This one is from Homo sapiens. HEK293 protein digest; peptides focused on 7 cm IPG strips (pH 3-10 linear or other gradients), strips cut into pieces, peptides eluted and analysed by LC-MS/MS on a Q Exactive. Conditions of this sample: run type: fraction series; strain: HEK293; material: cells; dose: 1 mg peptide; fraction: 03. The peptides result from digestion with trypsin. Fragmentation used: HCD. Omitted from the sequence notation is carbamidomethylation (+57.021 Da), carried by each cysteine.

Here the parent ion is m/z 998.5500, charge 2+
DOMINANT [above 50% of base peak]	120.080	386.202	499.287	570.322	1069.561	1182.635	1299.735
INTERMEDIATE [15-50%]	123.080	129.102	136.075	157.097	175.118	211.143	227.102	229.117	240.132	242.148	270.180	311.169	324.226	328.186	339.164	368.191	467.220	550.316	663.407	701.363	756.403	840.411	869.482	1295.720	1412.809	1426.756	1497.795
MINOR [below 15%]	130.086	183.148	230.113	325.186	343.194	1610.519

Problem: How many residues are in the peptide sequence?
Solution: Residues: 18.

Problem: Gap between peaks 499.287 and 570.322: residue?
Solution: The interval measures 71.035 and matches alanine (A), residue mass 71.037.

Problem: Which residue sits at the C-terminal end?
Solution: Residue: lysine (K).

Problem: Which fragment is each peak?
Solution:
756.40  y7+
869.48  y8+ +I
1069.56  y10+ +AE
1182.64  y11+ +L
1295.72  y12+ +L
1426.76  y13+ +M
1497.80  y14+ +A
157.10  b1+ +(+43.01)-L
386.20  b3+ +TQ
499.29  b4+ +L
570.32  b5+ +A
701.36  b6+ +M
130.09  y1-NH3+
240.13  b2-H2O+
368.19  b3-H2O+
129.10  a1+
230.11  internal-TQ
242.15  internal-QL
325.19  internal-TQL-H2O
343.19  internal-TQL

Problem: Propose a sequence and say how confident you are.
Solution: (+43.01)-LTQLAMLLAEISSVAHQK
Certainty: very likely, 90%
Also possible: none close